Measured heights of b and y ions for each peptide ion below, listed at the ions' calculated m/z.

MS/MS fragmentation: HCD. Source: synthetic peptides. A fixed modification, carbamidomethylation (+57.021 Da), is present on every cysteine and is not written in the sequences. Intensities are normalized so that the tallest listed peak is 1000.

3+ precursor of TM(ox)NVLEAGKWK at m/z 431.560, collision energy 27
	147.113 / 90 <y1+>
	231.147 / 10 <y3++>
	249.090 / 300 <b2+>
	259.658 / 80 <y4++>
	295.176 / 440 <y5++>
	333.192 / 280 <y2+>
	359.698 / 70 <y6++>
	363.133 / 240 <b3+>
	416.240 / 190 <y7++>
	461.287 / 60 <y3+>
	462.202 / 1000 <b4+>
	465.774 / 130 <y8++>
	518.309 / 540 <y4+>
	522.795 / 580 <y9++>
	575.286 / 200 <b5+>
	589.346 / 870 <y5+>
	596.313 / 360 <y10++>
	704.328 / 90 <b6+>
	718.388 / 720 <y6+>
	831.472 / 490 <y7+>
	930.541 / 40 <y8+>

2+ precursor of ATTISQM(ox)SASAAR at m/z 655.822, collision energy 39
	173.092 / 243 <b2+>
	175.119 / 514 <y1+>
	246.156 / 189 <y2+>
	274.140 / 162 <b3+>
	317.193 / 243 <y3+>
	404.225 / 487 <y4+>
	419.198 / 27 <y8++>
	462.714 / 27 <y9++>
	474.256 / 27 <b5+>
	475.262 / 432 <y5+>
	562.294 / 1000 <y6+>
	709.330 / 432 <y7+>
	837.388 / 216 <y8+>
	924.420 / 784 <y9+>
	1037.504 / 108 <y10+>
	1138.552 / 27 <y11+>

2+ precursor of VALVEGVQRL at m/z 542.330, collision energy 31
	132.102 / 20 <y1+>
	171.113 / 320 <b2+>
	284.197 / 390 <b3+>
	288.203 / 50 <y2+>
	383.265 / 50 <b4+>
	400.735 / 30 <y7++>
	416.262 / 70 <y3+>
	457.277 / 30 <y8++>
	512.308 / 20 <b5+>
	515.330 / 40 <y4+>
	572.352 / 480 <y5+>
	701.394 / 1000 <y6+>
	800.462 / 620 <y7+>
	913.547 / 340 <y8+>
	984.584 / 130 <y9+>

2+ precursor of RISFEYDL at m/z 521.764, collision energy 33
	132.102 / 390 <y1+>
	247.129 / 260 <y2+>
	270.192 / 20 <b2+>
	357.224 / 60 <b3+>
	410.192 / 20 <y3+>
	504.293 / 200 <b4+>
	633.336 / 1000 <b5+>
	796.399 / 280 <b6+>
	911.426 / 710 <b7+>

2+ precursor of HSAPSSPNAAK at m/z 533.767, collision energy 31
	147.113 / 194 <y1+>
	218.150 / 224 <y2+>
	225.098 / 970 <b2+>
	289.187 / 90 <y3+>
	296.135 / 448 <b3+>
	386.203 / 45 <y8++>
	389.678 / 104 <b8++>
	425.196 / 164 <b9++>
	500.283 / 209 <y5+>
	567.252 / 179 <b6+>
	587.315 / 45 <y6+>
	674.347 / 45 <y7+>
	771.400 / 1000 <y8+>
	778.348 / 134 <b8+>
	842.437 / 955 <y9+>
	849.385 / 60 <b9+>
	920.422 / 164 <b10+>
	929.469 / 851 <y10+>

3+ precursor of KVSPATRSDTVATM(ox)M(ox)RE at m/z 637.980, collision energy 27
	228.171 / 150 <b2+>
	315.203 / 100 <b3+>
	471.754 / 100 <b9++>
	799.369 / 300 <y14++>
	842.885 / 1000 <y15++>
	892.419 / 450 <y16++>

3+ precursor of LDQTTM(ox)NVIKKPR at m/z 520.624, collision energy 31
	175.119 / 110 <y1+>
	229.118 / 430 <b2+>
	272.172 / 300 <y2+>
	357.177 / 90 <b3+>
	400.267 / 290 <y3+>
	427.782 / 70 <y7++>
	528.362 / 240 <y4+>
	551.824 / 450 <y9++>
	602.348 / 1000 <y10++>
	641.446 / 260 <y5+>
	666.377 / 430 <y11++>
	723.890 / 970 <y12++>
	740.514 / 60 <y6+>
	854.557 / 140 <y7+>
	1001.592 / 60 <y8+>

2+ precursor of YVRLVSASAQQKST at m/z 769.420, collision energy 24
	207.098 / 30 <y2+>
	263.139 / 20 <b2+>
	335.193 / 260 <y3+>
	419.240 / 60 <b3+>
	438.751 / 10 <b8++>
	463.251 / 100 <y4+>
	474.269 / 20 <b9++>
	532.324 / 30 <b4+>
	538.298 / 90 <b10++>
	591.310 / 40 <y5+>
	602.328 / 100 <b11++>
	631.393 / 220 <b5+>
	638.354 / 30 <y12++>
	662.347 / 40 <y6+>
	666.375 / 280 <b12++>
	687.889 / 20 <y13++>
	709.891 / 1000 <b13++>
	718.425 / 60 <b6+>
	749.379 / 70 <y7+>
	789.462 / 180 <b7+>
	820.416 / 20 <y8+>
	876.494 / 120 <b8+>
	907.448 / 70 <y9+>
	947.531 / 180 <b9+>
	1075.589 / 300 <b10+>
	1119.600 / 20 <y11+>
	1203.648 / 360 <b11+>
	1331.743 / 20 <b12+>

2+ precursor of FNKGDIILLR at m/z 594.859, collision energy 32
	175.119 / 130 <y1+>
	262.119 / 130 <b2+>
	288.203 / 50 <y2+>
	390.214 / 20 <b3+>
	401.287 / 90 <y3+>
	447.235 / 30 <b4+>
	464.303 / 440 <y8++>
	514.371 / 150 <y4+>
	521.324 / 180 <y9++>
	562.262 / 40 <b5+>
	627.455 / 240 <y5+>
	675.346 / 30 <b6+>
	742.482 / 190 <y6+>
	788.430 / 20 <b7+>
	799.504 / 1000 <y7+>
	927.599 / 340 <y8+>
	1041.641 / 40 <y9+>

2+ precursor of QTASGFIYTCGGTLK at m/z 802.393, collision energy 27
	147.113 / 40 <y1+>
	230.114 / 260 <b2+>
	260.197 / 30 <y2+>
	301.151 / 80 <b3+>
	361.245 / 10 <y3+>
	388.183 / 70 <b4+>
	418.266 / 20 <y4+>
	475.287 / 90 <y5+>
	592.273 / 30 <b6+>
	635.318 / 140 <y6+>
	705.357 / 20 <b7+>
	736.366 / 400 <y7+>
	899.429 / 1000 <y8+>
	1012.513 / 620 <y9+>
	1159.582 / 190 <y10+>
	1216.603 / 270 <y11+>
	1303.635 / 320 <y12+>
	1374.672 / 240 <y13+>
	1475.720 / 20 <y14+>

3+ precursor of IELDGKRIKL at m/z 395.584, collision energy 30
	132.102 / 50 <y1+>
	243.134 / 260 <b2+>
	260.197 / 90 <y2+>
	357.753 / 520 <y6++>
	415.266 / 510 <y7++>
	471.808 / 800 <y8++>
	527.324 / 740 <b9++>
	529.382 / 90 <y4+>
	536.330 / 1000 <y9++>
	714.498 / 260 <y6+>
	829.525 / 420 <y7+>